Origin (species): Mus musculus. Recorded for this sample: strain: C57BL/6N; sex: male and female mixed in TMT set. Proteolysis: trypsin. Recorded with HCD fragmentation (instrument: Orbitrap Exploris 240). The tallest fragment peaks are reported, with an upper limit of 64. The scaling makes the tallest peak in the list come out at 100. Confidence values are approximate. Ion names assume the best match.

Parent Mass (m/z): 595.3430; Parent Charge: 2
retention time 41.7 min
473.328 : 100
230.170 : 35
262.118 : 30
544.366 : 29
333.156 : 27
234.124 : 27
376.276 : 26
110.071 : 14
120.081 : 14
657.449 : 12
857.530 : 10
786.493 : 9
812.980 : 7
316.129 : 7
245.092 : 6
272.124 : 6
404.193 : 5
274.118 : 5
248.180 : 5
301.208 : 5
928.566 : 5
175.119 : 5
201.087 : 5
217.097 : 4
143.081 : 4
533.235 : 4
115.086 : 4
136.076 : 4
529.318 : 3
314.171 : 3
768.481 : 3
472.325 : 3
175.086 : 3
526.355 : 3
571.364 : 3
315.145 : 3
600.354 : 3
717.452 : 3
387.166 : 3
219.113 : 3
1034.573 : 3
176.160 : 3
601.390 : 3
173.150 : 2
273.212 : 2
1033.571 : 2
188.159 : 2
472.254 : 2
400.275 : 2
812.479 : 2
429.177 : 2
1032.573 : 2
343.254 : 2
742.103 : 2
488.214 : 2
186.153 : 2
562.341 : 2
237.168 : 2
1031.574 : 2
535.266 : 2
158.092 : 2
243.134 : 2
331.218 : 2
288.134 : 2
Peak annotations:
115.086 → int. AA-CO
120.081 → imm. F
143.081 → int. AA
201.087 → int. AE
219.113 → int. FA
230.170 → whole tag
234.124 → a2
243.134 → int. EL
245.092 → b2-NH3
262.118 → b2
272.124 → int. AAE
314.171 → int. AEL
315.145 → b3-H2O
316.129 → b3-NH3
333.156 → b3
376.276 → y1
387.166 → b4-NH3
404.193 → b4
473.328 → y2
526.355 → y3-H2O
529.318 → y8-H2O++
533.235 → b5
544.366 → y3
657.449 → y4
768.481 → y5-H2O
786.493 → y5
857.530 → y6
928.566 → y7
Top candidate: NFAAELAPK(tmt) - 0.99
Chemical formula: C52[13C]4H89N12[15N]O15 | Precursor mass error: +0.7 ppm | From protein: Dehydrogenase/reductase SDR family member 4 (Dhrs4, Q99LB2) | Protein positions: 196-204 | Species: Mus musculus